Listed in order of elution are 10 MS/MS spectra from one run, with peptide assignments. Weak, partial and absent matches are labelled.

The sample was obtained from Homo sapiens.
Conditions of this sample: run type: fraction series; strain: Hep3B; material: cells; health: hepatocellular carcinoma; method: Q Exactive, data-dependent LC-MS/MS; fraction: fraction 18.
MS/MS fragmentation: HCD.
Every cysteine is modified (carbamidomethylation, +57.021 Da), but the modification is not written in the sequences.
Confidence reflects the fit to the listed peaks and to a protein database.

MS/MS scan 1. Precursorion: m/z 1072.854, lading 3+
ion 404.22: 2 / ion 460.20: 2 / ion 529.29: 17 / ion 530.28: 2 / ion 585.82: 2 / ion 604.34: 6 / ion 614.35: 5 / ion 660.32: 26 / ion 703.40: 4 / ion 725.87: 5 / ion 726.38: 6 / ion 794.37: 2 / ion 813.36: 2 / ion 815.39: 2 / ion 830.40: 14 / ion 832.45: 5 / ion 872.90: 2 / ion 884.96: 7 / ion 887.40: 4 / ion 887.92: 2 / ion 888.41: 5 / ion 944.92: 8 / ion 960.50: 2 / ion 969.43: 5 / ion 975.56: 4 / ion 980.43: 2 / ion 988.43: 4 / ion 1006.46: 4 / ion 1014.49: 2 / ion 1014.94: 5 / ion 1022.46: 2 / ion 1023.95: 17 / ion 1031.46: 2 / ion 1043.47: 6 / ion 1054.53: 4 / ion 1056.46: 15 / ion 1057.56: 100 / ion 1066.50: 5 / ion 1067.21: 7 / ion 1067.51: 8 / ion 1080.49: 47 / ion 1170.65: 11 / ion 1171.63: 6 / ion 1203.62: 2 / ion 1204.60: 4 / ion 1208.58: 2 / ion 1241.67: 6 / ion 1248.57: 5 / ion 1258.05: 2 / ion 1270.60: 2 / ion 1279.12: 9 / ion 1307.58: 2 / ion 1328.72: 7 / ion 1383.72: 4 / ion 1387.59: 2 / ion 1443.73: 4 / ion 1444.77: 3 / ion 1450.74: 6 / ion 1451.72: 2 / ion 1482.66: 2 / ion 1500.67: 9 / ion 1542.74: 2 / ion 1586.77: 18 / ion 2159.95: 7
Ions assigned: [(404.22, "y(4)"), (460.20, "internal-TDKD"), (529.29, "y(10)++"), (585.82, "y(11)++"), (604.34, "y(6)"), (660.32, "b(6)"), (703.40, "y(7)"), (832.45, "y(8)"), (887.40, "b(15)++"), (944.92, "b(16)++"), (960.50, "y(9)"), (988.43, "b(17)++"), (1014.49, "b(9)"), (1014.94, "b(18)-H2O++"), (1023.95, "b(18)++"), (1057.56, "y(10)"), (1080.49, "b(19)++"), (1170.65, "y(11)"), (1241.67, "y(12)"), (1248.57, "b(22)-H2O++"), (1270.60, "y(23)-NH3++"), (1279.12, "y(23)++"), (1328.72, "y(13)"), (1443.73, "y(14)"), (2159.95, "b(19)")]
First choice: VTTDKDPKEEKEEEDDSALPQEVSIAASR (90%)

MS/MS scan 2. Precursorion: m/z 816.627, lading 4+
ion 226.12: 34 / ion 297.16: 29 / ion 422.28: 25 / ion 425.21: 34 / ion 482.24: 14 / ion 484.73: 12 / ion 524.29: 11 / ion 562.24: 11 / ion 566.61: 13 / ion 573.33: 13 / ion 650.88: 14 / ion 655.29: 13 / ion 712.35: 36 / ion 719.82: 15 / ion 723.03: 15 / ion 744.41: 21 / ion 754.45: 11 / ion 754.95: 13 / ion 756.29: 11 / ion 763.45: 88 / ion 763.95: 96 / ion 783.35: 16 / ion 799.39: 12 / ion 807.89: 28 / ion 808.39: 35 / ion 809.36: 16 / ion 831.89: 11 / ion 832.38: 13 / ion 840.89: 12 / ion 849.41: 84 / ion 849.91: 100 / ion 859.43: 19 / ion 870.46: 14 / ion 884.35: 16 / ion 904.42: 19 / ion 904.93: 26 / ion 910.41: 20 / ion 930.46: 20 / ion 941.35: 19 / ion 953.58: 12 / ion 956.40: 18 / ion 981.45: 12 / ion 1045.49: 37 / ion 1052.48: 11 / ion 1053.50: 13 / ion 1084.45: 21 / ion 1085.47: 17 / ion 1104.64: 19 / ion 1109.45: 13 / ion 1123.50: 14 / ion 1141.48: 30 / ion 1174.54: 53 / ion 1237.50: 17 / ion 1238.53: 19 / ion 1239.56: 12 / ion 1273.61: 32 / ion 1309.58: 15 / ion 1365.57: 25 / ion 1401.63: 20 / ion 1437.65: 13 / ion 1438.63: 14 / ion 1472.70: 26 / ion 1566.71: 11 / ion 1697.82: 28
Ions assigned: [(226.12, "internal-GPA"), (297.16, "internal-PAQ"), (425.21, "y(11)+++"), (482.24, "internal-QQPQ"), (524.29, "internal-PQAQV"), (562.24, "b(11)-H2O++"), (566.61, "y(15)+++"), (655.29, "b(13)++"), (744.41, "y(6)"), (783.35, "b(15)++"), (840.89, "y(15)-NH3++"), (849.41, "y(15)++"), (849.91, "y(15)++ isotope"), (859.43, "y(7)"), (904.42, "y(16)-H2O++"), (904.93, "y(16)-NH3++"), (930.46, "y(8)"), (956.40, "b(9)"), (1045.49, "y(9)"), (1084.45, "b(10)"), (1141.48, "b(11)"), (1174.54, "y(10)"), (1238.53, "b(12)"), (1273.61, "y(11)"), (1309.58, "b(13)"), (1437.65, "b(14)"), (1472.70, "y(13)"), (1697.82, "y(15)")]
First choice: TVDTDSHAEQGPAQQPQAQVEDADAFEHIK with an M+1 precursor (90%)

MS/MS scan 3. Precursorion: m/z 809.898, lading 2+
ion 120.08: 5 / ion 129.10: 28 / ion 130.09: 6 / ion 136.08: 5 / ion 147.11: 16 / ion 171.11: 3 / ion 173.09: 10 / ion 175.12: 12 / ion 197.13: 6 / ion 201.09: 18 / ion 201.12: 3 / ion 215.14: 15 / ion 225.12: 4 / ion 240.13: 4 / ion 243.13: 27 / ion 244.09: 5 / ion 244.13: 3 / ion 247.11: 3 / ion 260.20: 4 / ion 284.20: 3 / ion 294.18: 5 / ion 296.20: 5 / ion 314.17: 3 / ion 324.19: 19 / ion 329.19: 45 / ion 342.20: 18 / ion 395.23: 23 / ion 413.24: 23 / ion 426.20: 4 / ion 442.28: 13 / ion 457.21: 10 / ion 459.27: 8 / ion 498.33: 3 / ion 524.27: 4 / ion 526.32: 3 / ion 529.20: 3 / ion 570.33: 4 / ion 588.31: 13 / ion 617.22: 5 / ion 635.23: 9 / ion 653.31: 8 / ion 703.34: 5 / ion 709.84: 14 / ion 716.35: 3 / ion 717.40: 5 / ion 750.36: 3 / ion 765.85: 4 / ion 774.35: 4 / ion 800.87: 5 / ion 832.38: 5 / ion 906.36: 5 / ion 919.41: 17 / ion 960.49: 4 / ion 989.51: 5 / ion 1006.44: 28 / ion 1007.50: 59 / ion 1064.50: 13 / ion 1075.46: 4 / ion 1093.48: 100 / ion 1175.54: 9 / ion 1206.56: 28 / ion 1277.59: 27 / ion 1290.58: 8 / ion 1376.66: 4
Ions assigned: [(171.11, "internal-VA"), (175.12, "y(1)"), (201.12, "internal-IS"), (215.14, "a(2)"), (225.12, "b(2)-H2O"), (243.13, "b(2)"), (284.20, "internal-LVA"), (324.19, "b(3)-H2O"), (342.20, "b(3)"), (395.23, "b(4)-H2O"), (413.24, "b(4)"), (459.27, "y(4)"), (498.33, "a(5)"), (526.32, "b(5)"), (588.31, "y(5)"), (703.34, "y(6)"), (832.38, "y(7)"), (919.41, "y(8)"), (1006.44, "y(9)"), (1075.46, "y(10)-H2O"), (1093.48, "y(10)"), (1206.56, "y(11)"), (1277.59, "y(12)"), (1376.66, "y(13)")]
First choice: ELVAISSSEDEGNLR (99%)

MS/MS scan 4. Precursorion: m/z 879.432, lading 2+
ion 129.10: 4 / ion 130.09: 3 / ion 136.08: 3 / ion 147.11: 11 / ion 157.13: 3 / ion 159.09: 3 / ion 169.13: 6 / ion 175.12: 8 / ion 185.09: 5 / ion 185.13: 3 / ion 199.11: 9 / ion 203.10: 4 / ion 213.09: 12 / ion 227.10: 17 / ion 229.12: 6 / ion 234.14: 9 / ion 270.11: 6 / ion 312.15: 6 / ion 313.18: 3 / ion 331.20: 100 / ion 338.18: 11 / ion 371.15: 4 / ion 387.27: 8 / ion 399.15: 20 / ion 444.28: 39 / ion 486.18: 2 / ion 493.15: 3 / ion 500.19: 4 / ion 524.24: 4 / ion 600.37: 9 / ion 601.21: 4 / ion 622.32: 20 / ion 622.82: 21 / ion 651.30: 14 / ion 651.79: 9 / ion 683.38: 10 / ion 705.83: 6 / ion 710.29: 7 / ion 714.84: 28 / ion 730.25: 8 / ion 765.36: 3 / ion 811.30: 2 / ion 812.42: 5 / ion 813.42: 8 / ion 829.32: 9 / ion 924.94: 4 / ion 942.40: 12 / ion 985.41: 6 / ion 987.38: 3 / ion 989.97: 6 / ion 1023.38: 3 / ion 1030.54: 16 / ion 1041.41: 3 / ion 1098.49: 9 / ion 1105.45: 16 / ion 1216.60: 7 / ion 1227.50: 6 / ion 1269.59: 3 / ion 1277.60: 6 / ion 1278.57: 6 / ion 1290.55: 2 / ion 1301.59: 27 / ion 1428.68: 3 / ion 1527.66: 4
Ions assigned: [(129.10, "y(1)-H2O"), (130.09, "y(1)-NH3"), (147.11, "y(1)"), (185.09, "internal-PS"), (199.11, "internal-TP"), (213.09, "internal-PD"), (229.12, "b(2)"), (234.14, "y(2)"), (270.11, "internal-PDG"), (312.15, "b(3)-H2O"), (313.18, "y(3)-H2O"), (331.20, "y(3)"), (371.15, "internal-TPDG"), (399.15, "internal-PDGE"), (444.28, "y(4)"), (486.18, "internal-PDGES"), (524.24, "b(5)-H2O"), (600.37, "y(6)"), (601.21, "internal-PDGESD"), (705.83, "y(14)-H2O++"), (710.29, "b(7)-H2O"), (714.84, "y(14)++"), (765.36, "y(15)++"), (1030.54, "y(10)"), (1041.41, "b(10)-H2O"), (1216.60, "y(12)"), (1428.68, "y(14)")]
First choice: Q[Deamidated]VTPDGESDEVGVIPSK (70%); alternatively QVTPDGESDEVGVIPSK with an M+1 precursor (20%)
The extra dalton could be deamidation or an isotope peak.

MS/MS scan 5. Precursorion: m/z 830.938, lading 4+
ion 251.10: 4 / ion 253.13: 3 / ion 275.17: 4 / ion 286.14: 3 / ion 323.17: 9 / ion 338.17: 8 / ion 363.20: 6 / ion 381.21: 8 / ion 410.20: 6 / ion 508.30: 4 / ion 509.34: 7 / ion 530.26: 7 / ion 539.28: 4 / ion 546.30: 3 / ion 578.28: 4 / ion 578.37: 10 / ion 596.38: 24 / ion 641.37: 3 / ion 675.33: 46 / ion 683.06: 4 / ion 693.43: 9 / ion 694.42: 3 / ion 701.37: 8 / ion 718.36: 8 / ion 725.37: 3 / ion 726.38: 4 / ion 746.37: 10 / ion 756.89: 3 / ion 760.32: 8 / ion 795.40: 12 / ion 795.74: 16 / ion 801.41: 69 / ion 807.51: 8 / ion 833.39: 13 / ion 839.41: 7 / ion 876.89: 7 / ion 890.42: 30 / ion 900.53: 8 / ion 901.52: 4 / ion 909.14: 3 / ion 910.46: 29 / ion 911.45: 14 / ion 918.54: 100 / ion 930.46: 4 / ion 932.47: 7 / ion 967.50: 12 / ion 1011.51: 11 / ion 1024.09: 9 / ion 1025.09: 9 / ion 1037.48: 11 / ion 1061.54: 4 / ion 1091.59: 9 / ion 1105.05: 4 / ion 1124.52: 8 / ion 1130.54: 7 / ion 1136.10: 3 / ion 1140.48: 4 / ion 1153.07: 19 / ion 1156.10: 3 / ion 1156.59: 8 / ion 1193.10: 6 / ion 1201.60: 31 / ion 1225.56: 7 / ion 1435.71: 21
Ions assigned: [(275.17, "y(3)"), (323.17, "internal-PPQ"), (338.17, "y(7)++"), (381.21, "internal-PPSV"), (410.20, "internal-SPPQ"), (508.30, "b(10)++"), (509.34, "b(5)"), (539.28, "internal-PPSVSA"), (578.28, "y(6)"), (578.37, "b(6)-H2O"), (596.38, "b(6)"), (641.37, "b(13)-NH3++"), (675.33, "y(7)"), (693.43, "b(7)"), (718.36, "y(15)++"), (746.37, "y(8)"), (801.41, "y(24)+++"), (833.39, "y(9)"), (890.42, "y(10)"), (900.53, "b(9)-H2O"), (901.52, "b(9)-NH3"), (918.54, "b(9)"), (932.47, "y(18)++"), (1011.51, "y(20)++"), (1037.48, "y(11)"), (1124.52, "y(12)"), (1153.07, "y(23)++"), (1193.10, "y(24)-NH3++"), (1201.60, "y(24)++"), (1225.56, "y(13)"), (1435.71, "y(15)")]
First choice: KLGPISPPQPPSVSAWNKPLTSFGSAPSSEGAK with an M+1 precursor (90%)

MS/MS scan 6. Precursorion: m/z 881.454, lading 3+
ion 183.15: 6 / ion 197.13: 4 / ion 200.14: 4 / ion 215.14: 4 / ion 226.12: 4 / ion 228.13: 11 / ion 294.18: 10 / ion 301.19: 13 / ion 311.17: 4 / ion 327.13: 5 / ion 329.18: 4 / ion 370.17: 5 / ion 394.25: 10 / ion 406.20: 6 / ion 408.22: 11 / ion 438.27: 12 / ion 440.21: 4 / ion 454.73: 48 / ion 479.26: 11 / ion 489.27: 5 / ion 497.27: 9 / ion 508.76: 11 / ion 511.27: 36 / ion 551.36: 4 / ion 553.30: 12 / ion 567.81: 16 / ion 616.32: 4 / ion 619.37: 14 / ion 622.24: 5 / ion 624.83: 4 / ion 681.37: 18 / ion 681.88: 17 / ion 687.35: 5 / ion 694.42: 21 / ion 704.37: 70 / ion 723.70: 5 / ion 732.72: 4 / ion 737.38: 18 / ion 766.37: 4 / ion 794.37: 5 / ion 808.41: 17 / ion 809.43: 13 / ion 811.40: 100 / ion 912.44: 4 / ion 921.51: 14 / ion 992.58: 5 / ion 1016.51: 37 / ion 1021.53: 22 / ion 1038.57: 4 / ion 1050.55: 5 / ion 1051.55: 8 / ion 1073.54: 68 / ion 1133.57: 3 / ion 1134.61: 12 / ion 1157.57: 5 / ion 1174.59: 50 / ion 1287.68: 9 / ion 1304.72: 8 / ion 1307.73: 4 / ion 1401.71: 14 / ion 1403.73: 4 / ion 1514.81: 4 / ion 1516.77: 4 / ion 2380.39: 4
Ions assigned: [(294.18, "y(2)"), (311.17, "internal-NLT-H2O"), (329.18, "internal-NLT"), (370.17, "internal-GPSQ"), (408.22, "y(3)"), (438.27, "internal-NPLL"), (479.26, "y(4)"), (508.76, "y(9)++"), (551.36, "internal-PLLNL"), (687.35, "y(6)-NH3"), (704.37, "y(6)"), (1016.51, "y(9)"), (1073.54, "y(10)"), (1174.59, "y(11)"), (1287.68, "y(12)"), (1401.71, "y(13)"), (1514.81, "y(14)")]
First choice: [Carbamyl]-M[Oxidation]ENILSGNPLLNLTGPSQPQANFK (90%)

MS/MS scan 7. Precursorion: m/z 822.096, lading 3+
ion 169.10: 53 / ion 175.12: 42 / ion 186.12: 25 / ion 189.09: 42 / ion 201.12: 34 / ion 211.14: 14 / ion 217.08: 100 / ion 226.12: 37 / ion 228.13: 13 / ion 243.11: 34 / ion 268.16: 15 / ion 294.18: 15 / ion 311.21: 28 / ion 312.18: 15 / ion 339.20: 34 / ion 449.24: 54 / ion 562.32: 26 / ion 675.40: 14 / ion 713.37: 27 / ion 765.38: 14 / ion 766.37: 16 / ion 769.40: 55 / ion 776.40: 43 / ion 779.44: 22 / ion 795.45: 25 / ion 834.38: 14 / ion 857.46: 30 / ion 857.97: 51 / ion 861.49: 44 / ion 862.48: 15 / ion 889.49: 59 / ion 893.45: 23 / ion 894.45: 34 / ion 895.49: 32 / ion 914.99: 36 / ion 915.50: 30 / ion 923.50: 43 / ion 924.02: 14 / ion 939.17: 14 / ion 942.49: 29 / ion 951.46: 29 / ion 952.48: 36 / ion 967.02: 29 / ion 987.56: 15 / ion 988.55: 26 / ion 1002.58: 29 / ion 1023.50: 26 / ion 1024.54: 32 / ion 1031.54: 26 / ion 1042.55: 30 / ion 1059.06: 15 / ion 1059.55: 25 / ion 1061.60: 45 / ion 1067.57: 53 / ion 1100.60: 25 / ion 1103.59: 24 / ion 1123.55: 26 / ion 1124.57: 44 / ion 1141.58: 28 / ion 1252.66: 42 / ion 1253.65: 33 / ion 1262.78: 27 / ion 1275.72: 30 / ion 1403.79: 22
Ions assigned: [(175.12, "y(1)"), (189.09, "a(2)"), (217.08, "b(2)"), (312.18, "y(2)"), (449.24, "y(3)"), (562.32, "y(4)"), (675.40, "y(5)"), (795.45, "y(13)++"), (861.49, "y(6)"), (914.99, "y(15)-NH3++"), (923.50, "y(15)++"), (967.02, "y(16)++"), (1059.06, "y(18)-NH3++"), (1061.60, "y(8)"), (1067.57, "y(18)++"), (1275.72, "y(10)"), (1403.79, "y(11)")]
First choice: SELSNSQQSVQTLSLWLIHHR with an M+1 precursor (90%)

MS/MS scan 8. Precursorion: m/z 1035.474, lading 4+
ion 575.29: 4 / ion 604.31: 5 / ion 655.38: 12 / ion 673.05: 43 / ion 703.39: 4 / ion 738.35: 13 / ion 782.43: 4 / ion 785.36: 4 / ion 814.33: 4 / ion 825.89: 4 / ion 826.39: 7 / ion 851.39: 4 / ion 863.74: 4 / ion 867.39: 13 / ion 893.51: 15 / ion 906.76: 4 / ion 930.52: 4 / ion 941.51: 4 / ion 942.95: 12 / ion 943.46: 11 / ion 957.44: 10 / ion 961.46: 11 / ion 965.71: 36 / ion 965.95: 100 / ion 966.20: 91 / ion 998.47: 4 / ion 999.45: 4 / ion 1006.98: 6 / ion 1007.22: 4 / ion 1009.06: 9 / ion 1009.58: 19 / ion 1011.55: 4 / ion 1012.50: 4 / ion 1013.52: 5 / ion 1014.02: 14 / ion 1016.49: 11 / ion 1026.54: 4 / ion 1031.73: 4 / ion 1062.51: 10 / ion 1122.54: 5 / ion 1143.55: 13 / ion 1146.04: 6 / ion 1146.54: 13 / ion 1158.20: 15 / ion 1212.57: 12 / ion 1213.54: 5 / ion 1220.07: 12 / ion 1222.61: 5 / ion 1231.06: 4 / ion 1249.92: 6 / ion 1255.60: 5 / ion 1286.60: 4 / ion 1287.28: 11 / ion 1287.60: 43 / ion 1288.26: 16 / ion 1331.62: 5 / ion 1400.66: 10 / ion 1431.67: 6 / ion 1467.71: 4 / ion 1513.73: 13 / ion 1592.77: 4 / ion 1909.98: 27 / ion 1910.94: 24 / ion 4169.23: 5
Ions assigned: [(575.29, "y(5)"), (738.35, "y(6)"), (825.89, "y(13)++"), (826.39, "y(13)++ isotope"), (867.39, "y(7)"), (942.95, "y(15)++"), (965.71, "y(31)++++"), (965.95, "y(31)++++ isotope"), (966.20, "y(31)++++ 2nd isotope"), (1016.49, "y(16)++"), (1143.55, "y(9)"), (1146.04, "y(18)++"), (1146.54, "y(18)++ isotope"), (1287.28, "y(31)+++"), (1331.62, "y(21)++"), (1400.66, "y(11)"), (1431.67, "y(23)++"), (1513.73, "y(12)")]
First choice: DYPQYCQHLASISHFMQFPHHLQEYIEYGQQSR with an M+1 precursor (85%)

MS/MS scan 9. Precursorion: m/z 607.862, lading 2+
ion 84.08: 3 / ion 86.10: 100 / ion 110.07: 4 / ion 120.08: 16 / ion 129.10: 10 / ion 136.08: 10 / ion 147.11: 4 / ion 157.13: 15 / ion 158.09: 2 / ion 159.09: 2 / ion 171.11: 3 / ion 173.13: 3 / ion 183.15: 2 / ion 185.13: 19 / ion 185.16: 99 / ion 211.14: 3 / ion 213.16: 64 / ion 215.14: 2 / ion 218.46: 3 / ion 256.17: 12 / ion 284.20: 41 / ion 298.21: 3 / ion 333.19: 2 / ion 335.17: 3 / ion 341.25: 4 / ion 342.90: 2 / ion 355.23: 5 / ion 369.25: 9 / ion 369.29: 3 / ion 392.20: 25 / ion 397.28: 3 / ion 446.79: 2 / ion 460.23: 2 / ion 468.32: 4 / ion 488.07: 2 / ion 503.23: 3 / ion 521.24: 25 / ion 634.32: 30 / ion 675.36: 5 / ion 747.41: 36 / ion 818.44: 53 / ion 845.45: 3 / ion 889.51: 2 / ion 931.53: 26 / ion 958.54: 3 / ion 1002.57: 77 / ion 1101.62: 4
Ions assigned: [(84.08, "immonium K-NH3"), (86.10, "immonium L/I"), (129.10, "y(1)-H2O"), (147.11, "y(1)"), (157.13, "internal-AL-CO"), (171.11, "internal-VA"), (185.13, "internal-AL"), (185.16, "a(2)"), (213.16, "b(2)"), (256.17, "internal-ALA"), (284.20, "b(3)"), (298.21, "internal-LAL"), (335.17, "y(3)"), (355.23, "internal-VALA"), (369.25, "internal-ALAL"), (369.29, "a(4)"), (392.20, "y(4)"), (397.28, "b(4)"), (468.32, "b(5)"), (503.23, "y(5)-H2O"), (521.24, "y(5)"), (634.32, "y(6)"), (747.41, "y(7)"), (818.44, "y(8)"), (931.53, "y(9)"), (1002.57, "y(10)")]
First choice: LVALALIEGGMK (99%)

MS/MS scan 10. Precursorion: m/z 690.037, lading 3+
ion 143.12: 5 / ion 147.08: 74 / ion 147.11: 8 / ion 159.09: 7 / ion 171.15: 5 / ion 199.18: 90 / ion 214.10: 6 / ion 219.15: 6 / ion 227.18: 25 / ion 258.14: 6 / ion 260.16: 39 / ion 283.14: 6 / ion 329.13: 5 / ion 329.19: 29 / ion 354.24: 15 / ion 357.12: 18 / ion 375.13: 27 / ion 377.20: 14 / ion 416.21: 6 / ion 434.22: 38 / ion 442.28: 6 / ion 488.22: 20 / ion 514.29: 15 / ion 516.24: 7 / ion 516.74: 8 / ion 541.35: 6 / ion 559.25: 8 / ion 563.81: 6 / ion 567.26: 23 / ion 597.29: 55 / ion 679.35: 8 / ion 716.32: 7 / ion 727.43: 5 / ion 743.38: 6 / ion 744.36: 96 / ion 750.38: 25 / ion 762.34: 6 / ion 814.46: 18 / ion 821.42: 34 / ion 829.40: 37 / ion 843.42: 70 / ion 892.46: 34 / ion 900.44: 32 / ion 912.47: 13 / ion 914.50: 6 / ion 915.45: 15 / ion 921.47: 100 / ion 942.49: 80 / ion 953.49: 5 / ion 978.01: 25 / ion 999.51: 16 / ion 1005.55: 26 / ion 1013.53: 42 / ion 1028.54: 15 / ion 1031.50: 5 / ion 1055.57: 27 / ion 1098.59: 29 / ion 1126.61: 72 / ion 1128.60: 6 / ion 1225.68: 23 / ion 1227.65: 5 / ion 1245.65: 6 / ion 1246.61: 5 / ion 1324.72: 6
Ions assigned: [(147.11, "y(1)"), (258.14, "y(2)-H2O"), (377.20, "y(3)"), (416.21, "y(4)-H2O"), (434.22, "y(4)"), (563.81, "b(10)++"), (597.29, "y(5)"), (744.36, "y(6)"), (829.40, "b(7)"), (843.42, "y(7)"), (914.50, "a(8)"), (942.49, "b(8)"), (1013.53, "y(9)"), (1055.57, "b(9)"), (1126.61, "b(10)"), (1225.68, "b(11)")]
First choice: [Acetyl]-IISSDRDLLAVVFYGTEK (99%)